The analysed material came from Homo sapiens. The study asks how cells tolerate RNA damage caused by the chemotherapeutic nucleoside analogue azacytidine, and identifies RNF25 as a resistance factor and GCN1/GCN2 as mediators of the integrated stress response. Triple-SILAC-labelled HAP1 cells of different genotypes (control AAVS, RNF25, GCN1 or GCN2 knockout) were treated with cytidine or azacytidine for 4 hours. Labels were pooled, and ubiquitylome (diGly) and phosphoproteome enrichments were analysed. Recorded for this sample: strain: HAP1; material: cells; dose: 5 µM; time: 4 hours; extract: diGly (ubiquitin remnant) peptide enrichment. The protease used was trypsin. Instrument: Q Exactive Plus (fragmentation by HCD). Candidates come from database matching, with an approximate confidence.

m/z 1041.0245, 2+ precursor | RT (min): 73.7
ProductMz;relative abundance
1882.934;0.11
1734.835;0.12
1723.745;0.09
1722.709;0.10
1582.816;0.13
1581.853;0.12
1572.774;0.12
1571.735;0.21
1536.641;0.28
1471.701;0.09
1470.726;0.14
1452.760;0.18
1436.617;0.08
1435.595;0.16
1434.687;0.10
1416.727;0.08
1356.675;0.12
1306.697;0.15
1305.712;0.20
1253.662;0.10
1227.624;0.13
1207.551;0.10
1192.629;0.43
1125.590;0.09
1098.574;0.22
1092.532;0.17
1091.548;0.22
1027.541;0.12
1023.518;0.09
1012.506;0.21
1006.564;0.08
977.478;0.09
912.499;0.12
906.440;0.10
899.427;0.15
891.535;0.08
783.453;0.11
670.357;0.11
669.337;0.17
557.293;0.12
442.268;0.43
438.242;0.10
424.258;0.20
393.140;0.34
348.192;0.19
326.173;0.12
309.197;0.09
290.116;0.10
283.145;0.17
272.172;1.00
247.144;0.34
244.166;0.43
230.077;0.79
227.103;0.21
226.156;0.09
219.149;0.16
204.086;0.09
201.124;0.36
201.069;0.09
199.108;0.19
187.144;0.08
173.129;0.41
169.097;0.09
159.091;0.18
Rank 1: TPETAEFLGEDLLQVEQR(+6) (very likely)
Mods: a heavy SILAC label on R18
Formula: C84[13C]6H143N23O33
Monoisotopic mass: 2080.0420 Da
Intensity explained: 11%
Bond coverage: 7 of 17
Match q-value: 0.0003
Source protein: SH3 domain-binding protein 1 (SH3BP1, Q9Y3L3)
Species: Homo sapiens
Fragment assignments: 309.197 -> y2+, 438.242 -> y3+, 891.535 -> y7+, 1006.564 -> y8+, 1192.629 -> y10+, 1305.712 -> y11+, 1882.934 -> y16+, 199.108 -> b2+